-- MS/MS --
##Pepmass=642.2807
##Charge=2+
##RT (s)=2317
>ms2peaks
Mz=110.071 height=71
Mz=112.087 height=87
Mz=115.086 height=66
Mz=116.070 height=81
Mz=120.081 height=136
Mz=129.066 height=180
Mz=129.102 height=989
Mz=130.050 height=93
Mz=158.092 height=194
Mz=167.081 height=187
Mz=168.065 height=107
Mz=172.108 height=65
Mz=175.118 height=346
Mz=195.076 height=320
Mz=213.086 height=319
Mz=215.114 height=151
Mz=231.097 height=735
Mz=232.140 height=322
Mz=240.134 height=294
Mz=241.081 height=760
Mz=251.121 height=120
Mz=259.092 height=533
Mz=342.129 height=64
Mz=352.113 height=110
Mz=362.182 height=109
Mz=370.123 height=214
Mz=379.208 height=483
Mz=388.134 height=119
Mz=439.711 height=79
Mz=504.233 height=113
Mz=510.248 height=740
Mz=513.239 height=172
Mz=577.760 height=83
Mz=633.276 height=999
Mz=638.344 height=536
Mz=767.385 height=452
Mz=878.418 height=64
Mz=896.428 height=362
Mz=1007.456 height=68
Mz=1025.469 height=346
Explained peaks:
* 175.118 = y1
* 232.140 = y2
* 379.208 = y3
* 510.248 = y4
* 638.344 = y5
* 767.385 = y6
* 896.428 = y7
* 1025.469 = y8
* 513.239 = y8²⁺
* 577.760 = y9²⁺
* 259.092 = b2
* 388.134 = b3
* 158.092 = y1-NH3
* 215.114 = y2-NH3
* 362.182 = y3-NH3
* 878.418 = y7-H2O
* 439.711 = y7-H2O²⁺
* 1007.456 = y8-H2O
* 504.233 = y8-H2O²⁺
* 241.081 = b2-H2O
* 370.123 = b3-H2O
* 231.097 = a2
* 633.276 = prec-H2O²⁺
* 112.087 = R-NH3 immonium
* 120.081 = F immonium
Plausible peptides:
* EEEEEKMFGR [99%]
Formula: C53H82N14O21S; Calculated mass: 1282.5500 Da; Precursor error: -2.4 ppm; Cleavages seen: 9 of 9; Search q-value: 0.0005; Organism: Homo sapiens; Order not fixed by the main ion series: none

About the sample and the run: Species sampled: Homo sapiens. PBAF (expressed in Expi293F cells) mixed 1:1 with acetylated nucleosome plus ADP-BeF3, cross-linked with DSS, acetone precipitated, reduced, alkylated, trypsin digested, C18 desalted; EASY-nLC, Q Exactive DDA, pLink2 analysis. Recorded for this sample: strain: Expi293F; material: purified recombinant PBAF complex bound to acetylated nucleosome; treatment: DSS cross-linking with ADP-BeF3. Protein cleavage by trypsin. Acquired on Q Exactive with HCD.